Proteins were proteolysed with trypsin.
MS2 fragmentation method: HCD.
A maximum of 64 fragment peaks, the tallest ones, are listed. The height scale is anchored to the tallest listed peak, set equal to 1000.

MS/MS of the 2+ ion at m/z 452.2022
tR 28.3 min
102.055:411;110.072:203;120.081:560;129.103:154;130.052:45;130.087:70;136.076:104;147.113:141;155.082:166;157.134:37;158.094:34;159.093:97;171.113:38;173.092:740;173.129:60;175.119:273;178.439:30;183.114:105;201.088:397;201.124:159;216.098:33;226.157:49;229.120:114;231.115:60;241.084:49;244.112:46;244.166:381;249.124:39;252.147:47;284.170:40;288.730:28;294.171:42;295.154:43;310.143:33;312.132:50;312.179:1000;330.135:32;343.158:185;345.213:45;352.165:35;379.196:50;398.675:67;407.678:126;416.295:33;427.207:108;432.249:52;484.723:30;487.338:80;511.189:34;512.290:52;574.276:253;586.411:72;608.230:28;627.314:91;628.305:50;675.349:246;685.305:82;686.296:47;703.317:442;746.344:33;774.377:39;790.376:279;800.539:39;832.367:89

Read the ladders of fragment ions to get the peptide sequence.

Precursor at m/z 452.2022 and 2+, hence neutral mass 902.390 Da.

y series | from C-terminus | start H2O + H+ (19.018):
y1 175.119: +156.101 = R
y2 312.179: +137.060 = H
y3 427.207: +115.028 = D
y4 574.276: +147.069 = F
y5 703.317: +129.041 = E
y6 832.367: +129.050 = E
Taking the last y ion from MH+ leaves 71.03 = A

b-ion ladder, read starting at the N-terminus, from a single proton (1.007):
b2 201.088: +200.081 = a gap consistent with A + E, or C + P
b3 330.135: +129.047 = E

The assignment is AEEFDHR, and calculation gives its mass as 902.388 Da.

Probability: 0.99
Marked peaks: 312.179 = y2, 173.092 = a2, 120.081 = immonium F, 703.317 = y5, 102.055 = immonium E, 201.088 = b2, 175.119 = y1, 574.276 = y4, 110.072 = immonium H, 343.158 = y5-H2O++, 407.678 = y6-H2O++, 427.207 = y3, 832.367 = y6, 685.305 = y5-H2O, 686.296 = y5-NH3, 295.154 = y2-NH3, 294.171 = y2-H2O, 352.165 = y5++, 158.094 = y1-NH3, 330.135 = b3